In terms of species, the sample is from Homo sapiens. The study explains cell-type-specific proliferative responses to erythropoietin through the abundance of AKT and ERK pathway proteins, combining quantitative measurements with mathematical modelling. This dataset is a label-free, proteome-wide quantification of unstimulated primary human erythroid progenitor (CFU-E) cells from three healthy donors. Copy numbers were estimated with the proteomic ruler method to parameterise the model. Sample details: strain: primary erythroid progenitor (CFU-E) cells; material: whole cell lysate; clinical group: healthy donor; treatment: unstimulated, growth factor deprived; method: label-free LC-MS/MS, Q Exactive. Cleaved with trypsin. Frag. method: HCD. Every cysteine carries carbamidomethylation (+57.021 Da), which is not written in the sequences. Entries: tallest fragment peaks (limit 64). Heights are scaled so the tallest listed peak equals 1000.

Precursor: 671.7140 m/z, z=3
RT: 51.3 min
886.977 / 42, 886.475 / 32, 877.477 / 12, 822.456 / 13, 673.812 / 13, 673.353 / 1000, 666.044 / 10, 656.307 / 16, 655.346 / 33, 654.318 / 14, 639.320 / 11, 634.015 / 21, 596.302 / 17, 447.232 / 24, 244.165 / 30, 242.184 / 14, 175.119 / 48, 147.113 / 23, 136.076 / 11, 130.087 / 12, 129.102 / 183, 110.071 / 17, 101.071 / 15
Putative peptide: IKEVEVKKDTEDINKPK, probability 60%
Fragment ions:
147.113 y(1) +K
244.165 y(2) +P
886.475 y(15)++
634.015 y(16)+++ +K
242.184 b(2) +IK
129.102 y(1)-H2O
130.087 y(1)-NH3
877.477 y(15)-H2O++
666.044 p-NH3+++
886.977 y(15)++ isotope